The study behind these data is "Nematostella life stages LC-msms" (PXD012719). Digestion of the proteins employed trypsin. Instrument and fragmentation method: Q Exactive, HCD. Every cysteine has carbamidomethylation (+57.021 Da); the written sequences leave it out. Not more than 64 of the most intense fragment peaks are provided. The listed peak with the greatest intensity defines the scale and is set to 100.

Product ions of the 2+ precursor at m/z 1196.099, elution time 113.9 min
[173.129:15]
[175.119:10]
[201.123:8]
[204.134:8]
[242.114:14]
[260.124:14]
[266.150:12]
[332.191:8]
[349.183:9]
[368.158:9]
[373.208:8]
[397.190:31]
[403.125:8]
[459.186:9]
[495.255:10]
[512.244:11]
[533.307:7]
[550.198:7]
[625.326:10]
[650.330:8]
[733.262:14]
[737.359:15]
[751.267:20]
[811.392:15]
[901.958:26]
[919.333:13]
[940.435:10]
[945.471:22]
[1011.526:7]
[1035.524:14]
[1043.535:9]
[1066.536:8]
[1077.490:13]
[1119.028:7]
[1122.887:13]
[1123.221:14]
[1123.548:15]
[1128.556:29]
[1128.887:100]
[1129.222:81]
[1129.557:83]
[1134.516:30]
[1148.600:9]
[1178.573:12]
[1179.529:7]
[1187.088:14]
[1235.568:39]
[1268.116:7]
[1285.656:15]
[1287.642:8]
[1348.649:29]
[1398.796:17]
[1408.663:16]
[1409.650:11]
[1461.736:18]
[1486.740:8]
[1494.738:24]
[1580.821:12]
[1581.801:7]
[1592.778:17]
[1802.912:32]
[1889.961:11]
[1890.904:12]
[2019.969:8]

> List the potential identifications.
TSALESPIMLLTGHEGEIYSSR (high)

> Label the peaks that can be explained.
- 1235.57: y11
- 1802.91: y16
- 1134.52: y10
- 1348.65: y12
- 901.96: y16 2+
- 945.47: y17 2+
- 1461.74: y13
- 1592.78: y14
- 811.39: y7
- 1187.09: p-H2O 2+
- 242.11: b3-H2O
- 260.12: b3
- 1077.49: y9
- 512.24: y4
- 1889.96: y17
- 940.44: y8
- 625.33: y5
- 175.12: y1
- 349.18: y3
- 1043.54: b10
- 1066.54: y19 2+
- 373.21: b4

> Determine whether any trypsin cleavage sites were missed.
No missed cleavages.